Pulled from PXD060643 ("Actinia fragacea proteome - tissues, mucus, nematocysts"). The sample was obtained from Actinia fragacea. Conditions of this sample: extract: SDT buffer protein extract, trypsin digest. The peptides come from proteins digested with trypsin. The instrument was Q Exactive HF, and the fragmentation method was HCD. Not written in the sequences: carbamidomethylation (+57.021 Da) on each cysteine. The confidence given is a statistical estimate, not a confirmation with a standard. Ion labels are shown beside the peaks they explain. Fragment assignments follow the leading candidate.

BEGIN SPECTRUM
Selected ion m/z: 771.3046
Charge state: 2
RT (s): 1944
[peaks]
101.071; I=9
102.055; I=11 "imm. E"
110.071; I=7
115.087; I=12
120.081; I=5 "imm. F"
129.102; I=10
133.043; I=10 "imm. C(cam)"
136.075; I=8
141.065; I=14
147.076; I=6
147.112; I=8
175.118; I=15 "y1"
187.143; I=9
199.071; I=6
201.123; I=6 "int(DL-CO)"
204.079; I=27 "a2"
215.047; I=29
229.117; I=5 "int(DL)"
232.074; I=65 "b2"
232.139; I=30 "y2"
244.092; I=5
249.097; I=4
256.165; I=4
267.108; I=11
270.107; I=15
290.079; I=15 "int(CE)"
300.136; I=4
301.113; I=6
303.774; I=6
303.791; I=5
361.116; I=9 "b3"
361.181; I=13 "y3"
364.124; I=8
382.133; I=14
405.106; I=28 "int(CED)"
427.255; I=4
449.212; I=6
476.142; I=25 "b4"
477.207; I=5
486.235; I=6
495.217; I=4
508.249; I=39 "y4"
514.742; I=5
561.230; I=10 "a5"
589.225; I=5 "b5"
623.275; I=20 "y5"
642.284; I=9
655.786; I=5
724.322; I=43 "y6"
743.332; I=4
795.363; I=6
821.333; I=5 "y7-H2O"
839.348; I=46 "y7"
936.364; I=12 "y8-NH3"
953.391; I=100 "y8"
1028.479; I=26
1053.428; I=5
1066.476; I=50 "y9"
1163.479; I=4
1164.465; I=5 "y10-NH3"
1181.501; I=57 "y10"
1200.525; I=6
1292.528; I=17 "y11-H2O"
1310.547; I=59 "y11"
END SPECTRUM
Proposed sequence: ACEDLNDTDFEGR
How sure: 90%
Alternatives: none in contention
Modified residues: only the fixed ones | Molecular formula: C61H92N18O27S | Calculated mass: 1540.6100 Da | Mass error: -10.0 ppm | Matched intensity: 71% | Bond coverage: 11 of 12 | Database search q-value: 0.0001 | Precursor neutral mass: 1540.595 Da | Residues whose order the peaks leave open: A1-C2